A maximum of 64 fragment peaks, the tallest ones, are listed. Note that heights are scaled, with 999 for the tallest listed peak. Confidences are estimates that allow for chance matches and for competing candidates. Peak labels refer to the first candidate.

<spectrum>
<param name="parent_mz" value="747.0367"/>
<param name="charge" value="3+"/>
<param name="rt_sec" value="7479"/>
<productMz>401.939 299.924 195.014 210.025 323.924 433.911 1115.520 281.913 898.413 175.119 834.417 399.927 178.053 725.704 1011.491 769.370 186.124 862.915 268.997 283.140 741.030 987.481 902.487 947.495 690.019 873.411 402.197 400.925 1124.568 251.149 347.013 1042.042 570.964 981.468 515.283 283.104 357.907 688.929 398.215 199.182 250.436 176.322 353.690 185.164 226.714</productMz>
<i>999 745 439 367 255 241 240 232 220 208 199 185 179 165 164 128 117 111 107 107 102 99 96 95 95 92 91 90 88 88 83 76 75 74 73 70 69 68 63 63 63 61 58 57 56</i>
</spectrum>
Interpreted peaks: y1 (175.119), y6 (769.370), y7 (898.413), y8 (1011.491), y9 (1124.568), y14++ (862.915), b4 (402.197), b5 (515.283), b8 (873.411), b10 (1115.520), y7-CH4SO (834.417), y8-CH4SO (947.495), b3-H2O (283.140), p-CH4SO+++ (725.704), p-H2O+++ (741.030)
Proposed peptides:
1. DGKTLNDELEIIEGM(ox)KFDR - 90%
Elemental formula: C95H155N25O35S; Precursor mass error: +2.0 ppm; Matched intensity: 28%; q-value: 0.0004; Order not shown by the fragments: D1-T4, N6-E8, L9-E10, G14-D18

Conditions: Species in the dataset: Homo sapiens and Mus musculus. The protease used was trypsin. Instrument | Q Exactive.